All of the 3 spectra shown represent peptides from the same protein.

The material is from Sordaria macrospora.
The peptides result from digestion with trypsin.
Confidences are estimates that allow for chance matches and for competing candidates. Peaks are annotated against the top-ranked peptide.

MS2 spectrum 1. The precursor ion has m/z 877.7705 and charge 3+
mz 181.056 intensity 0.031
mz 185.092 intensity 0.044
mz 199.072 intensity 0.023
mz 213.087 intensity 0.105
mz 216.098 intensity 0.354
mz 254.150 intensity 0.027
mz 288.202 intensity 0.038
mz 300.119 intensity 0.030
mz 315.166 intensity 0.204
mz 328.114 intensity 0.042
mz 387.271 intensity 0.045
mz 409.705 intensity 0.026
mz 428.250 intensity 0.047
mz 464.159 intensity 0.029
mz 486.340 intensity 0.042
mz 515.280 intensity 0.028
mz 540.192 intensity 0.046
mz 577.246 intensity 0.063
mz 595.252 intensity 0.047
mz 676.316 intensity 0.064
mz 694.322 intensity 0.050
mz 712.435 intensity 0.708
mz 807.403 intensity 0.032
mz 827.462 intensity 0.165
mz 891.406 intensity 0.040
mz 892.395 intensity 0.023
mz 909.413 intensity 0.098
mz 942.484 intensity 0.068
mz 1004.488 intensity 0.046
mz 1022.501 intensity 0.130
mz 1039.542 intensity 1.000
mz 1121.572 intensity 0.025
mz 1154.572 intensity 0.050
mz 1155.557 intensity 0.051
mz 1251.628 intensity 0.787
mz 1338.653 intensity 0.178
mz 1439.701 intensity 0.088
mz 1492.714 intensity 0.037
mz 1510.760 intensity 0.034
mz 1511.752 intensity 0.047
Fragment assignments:
185.092: int SP
199.072: b2-NH3
213.087: int PD
216.098: b2
288.202: y2
300.119: int SPD
315.166: b3
328.114: int DPD
387.271: y3
428.250: b4
486.340: y4
515.280: b5
540.192: int PDPDD
712.435: y6
827.462: y7
891.406: b8-H2O
892.395: b8-NH3
909.413: b8
942.484: y8
1004.488: b9-H2O
1022.501: b9
1039.542: y9
1121.572: b10
1154.572: y10
1251.628: y11
1338.653: y12
1439.701: y13
1492.714: y14-H2O
ID: SQVLSYC(+57.02)ALVATSPDPDDPEVVIR
Est. probability: 99%

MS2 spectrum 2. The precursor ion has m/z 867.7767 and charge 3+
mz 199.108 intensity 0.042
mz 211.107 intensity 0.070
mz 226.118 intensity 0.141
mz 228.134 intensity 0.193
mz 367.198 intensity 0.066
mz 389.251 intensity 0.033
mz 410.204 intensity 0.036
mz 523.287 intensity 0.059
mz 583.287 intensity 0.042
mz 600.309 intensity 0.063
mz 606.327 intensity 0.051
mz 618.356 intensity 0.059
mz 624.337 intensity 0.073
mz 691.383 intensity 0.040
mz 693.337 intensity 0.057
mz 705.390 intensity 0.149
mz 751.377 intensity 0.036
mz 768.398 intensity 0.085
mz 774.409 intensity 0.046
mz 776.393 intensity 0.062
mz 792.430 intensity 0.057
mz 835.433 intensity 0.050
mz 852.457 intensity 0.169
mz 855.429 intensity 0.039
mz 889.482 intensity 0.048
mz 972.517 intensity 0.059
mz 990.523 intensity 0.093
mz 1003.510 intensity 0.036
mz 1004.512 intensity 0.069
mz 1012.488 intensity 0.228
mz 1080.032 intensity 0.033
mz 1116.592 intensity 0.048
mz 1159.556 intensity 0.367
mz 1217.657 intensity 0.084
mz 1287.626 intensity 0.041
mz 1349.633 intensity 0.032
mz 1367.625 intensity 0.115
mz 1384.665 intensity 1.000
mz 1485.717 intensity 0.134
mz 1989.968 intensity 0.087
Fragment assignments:
199.108: int PT
211.107: b2-NH3
226.118: int QP
228.134: b2
367.198: int PTPA
389.251: y3
410.204: int PAPSG
523.287: b5
618.356: y5
691.383: b7
705.390: y6
835.433: b9
852.457: y7
1012.488: y8
1080.032: y20-NH3^2+
1159.556: y9
1217.657: b13
1287.626: y10
1384.665: y11
1485.717: y12
1989.968: y18-H2O
ID: VQPTPAPSGPALTPQFC(+57.02)FSTQTLR
Est. probability: 99%

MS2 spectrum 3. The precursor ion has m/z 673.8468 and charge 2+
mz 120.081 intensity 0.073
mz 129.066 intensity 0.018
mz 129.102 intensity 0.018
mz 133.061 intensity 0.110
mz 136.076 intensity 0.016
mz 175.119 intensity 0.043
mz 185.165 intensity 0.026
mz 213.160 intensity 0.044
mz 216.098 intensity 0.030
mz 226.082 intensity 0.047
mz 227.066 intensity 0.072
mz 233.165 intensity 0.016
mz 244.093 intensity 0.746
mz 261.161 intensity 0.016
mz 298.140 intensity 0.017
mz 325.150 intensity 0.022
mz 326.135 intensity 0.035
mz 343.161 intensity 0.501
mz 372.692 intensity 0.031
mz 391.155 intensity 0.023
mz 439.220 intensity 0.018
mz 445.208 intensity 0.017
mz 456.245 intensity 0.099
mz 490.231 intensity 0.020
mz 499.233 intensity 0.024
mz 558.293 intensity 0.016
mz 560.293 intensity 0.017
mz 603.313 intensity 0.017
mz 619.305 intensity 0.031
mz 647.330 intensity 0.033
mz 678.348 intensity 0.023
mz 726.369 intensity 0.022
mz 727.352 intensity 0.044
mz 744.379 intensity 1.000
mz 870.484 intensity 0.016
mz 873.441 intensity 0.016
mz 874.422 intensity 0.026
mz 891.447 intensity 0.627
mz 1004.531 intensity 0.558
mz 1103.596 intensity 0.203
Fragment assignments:
120.081: immonium F
175.119: y1
185.165: int VL-CO
213.160: int VL
216.098: a2
226.082: b2-H2O
227.066: b2-NH3
233.165: int LF-CO
244.093: b2
261.161: int LF
325.150: b3-H2O
326.135: b3-NH3
343.161: b3
372.692: y6^2+
439.220: b4-NH3
456.245: b4
499.233: int PSWQ
560.293: y4
603.313: b5
647.330: y5
726.369: y6-H2O
727.352: y6-NH3
744.379: y6
873.441: y7-H2O
874.422: y7-NH3
891.447: y7
1004.531: y8
1103.596: y9
ID: DQVLFPSWQAR
Est. probability: 99%

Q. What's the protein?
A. Caffeine-induced death protein Cid2 (SMACR_03027, A0A8S8ZV24).

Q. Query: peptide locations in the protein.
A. VQPTPAPSGPALTPQFCFSTQTLR (2-25), DQVLFPSWQAR (81-91), SQVLSYCALVATSPDPDDPEVVIR (92-115).

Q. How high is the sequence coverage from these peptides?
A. They cover 30% of the protein, 59 of its 197 residues.